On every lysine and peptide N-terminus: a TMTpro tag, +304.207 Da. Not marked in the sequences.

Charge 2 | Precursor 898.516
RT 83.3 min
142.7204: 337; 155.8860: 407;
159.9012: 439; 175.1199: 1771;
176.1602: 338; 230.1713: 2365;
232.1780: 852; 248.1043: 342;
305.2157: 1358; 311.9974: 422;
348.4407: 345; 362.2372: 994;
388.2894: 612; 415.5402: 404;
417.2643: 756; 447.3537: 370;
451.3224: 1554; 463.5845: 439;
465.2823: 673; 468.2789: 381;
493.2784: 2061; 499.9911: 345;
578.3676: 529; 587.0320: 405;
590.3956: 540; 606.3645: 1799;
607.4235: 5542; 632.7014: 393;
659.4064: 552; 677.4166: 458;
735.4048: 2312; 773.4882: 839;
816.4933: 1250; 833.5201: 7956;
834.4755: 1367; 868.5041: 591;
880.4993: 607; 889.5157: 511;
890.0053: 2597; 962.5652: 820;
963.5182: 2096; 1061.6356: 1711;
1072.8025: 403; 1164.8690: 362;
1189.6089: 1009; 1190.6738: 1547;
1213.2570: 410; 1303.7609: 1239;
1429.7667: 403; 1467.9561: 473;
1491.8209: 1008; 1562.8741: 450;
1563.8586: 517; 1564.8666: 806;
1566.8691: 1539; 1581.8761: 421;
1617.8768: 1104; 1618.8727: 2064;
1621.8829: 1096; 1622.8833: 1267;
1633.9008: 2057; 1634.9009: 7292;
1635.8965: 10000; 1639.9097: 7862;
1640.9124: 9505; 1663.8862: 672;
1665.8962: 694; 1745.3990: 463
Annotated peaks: 175.1199 is y1+ | 607.4235 is y2+ | 833.5201 is y4+ | 962.5652 is y5+ | 1061.6356 is y6+ | 1190.6738 is y7+ | 1303.7609 is y8+ | 362.2372 is b1+ | 493.2784 is b2+ | 606.3645 is b3+ | 735.4048 is b4+ | 834.4755 is b5+ | 963.5182 is b6+ | 1189.6089 is b8+ | 590.3956 is y2-NH3+ | 816.4933 is y4-NH3+ | 465.2823 is a2+ | 578.3676 is a3+ | 889.5157 is precursor-H2O++ | 890.0053 is precursor-NH3++ | 659.4064 is int. PEK | 305.2157 is tag ion
Shortlist:
1. GMIEVEPEKR [0.99]
PTMs: only the fixed ones; Monoisotopic mass: 1795.0159 Da; Source protein: Serine/threonine-protein kinase BRSK1 (Brsk1, Q5RJI5); Organism: Mus musculus; Precursor neutral mass: 1795.017 Da; Order not shown by the fragments: P7-E8

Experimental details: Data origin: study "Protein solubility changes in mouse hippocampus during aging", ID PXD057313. The material is from Mus musculus. The study examines how protein solubility changes in the mouse hippocampus during aging, profiling soluble and insoluble protein fractions. Samples from different ages and fractions were labelled with 18-plex TMT, pooled, and fractionated by basic pH reverse phase chromatography, so each run holds all conditions. Sample conditions: run type: fraction series; material: hippocampus; fraction: 40. The digesting enzyme was trypsin. MS/MS on Orbitrap Exploris 480, fragmentation by HCD.